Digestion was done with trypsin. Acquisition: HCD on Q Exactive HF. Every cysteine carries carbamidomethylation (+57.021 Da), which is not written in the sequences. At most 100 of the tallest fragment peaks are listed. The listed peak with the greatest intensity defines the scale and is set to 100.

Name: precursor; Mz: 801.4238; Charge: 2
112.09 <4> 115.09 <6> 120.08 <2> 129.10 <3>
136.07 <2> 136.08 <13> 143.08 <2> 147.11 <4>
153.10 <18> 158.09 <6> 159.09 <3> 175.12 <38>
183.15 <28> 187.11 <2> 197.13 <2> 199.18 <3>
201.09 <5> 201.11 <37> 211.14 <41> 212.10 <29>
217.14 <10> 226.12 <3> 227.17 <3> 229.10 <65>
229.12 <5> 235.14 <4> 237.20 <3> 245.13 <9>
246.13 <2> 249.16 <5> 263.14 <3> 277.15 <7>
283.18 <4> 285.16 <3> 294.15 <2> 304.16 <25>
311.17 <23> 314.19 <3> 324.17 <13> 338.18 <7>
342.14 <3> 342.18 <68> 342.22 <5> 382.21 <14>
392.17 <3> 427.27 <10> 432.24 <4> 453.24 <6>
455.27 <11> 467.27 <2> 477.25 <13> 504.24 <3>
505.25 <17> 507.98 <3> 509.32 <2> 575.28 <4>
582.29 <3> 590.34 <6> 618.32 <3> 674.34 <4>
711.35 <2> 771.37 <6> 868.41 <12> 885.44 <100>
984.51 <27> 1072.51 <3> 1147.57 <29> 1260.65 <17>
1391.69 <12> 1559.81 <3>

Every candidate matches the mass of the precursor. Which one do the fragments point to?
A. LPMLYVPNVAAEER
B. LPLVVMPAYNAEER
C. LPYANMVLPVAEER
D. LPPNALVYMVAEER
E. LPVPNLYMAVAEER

(A)

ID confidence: 0.99
Peak labels: imm(R-NH3) = 112.09 | int(AA-CO) = 115.09 | imm(Y) = 136.08 | int(AA) = 143.08 | y1-NH3 = 158.09 | y1 = 175.12 | a2 = 183.15 | int(VP) = 197.13 | int(AE) = 201.09 | int(PM-CO) = 201.11 | b2 = 211.14 | int(PN) = 212.10 | int(ML-CO) = 217.14 | int(PM) = 229.10 | int(YV-CO) = 235.14 | int(ML) = 245.13 | int(LY-CO) = 249.16 | int(YV) = 263.14 | int(LY) = 277.15 | int(NVA) = 285.16 | y2 = 304.16 | int(VPN) = 311.17 | a3 = 314.19 | b3-H2O = 324.17 | b3 = 342.18 | int(PNVA) = 382.21 | a4 = 427.27 | int(PNVAA) = 453.24 | b4 = 455.27 | y4 = 504.24 | int(PMLY) = 505.25 | y5 = 575.28 | int(PNVAAE) = 582.29 | a5 = 590.34 | b5 = 618.32 | y6 = 674.34 | y7-NH3 = 771.37 | y8-NH3 = 868.41 | y8 = 885.44 | y9 = 984.51 | y10 = 1147.57 | y11 = 1260.65 | y12 = 1391.69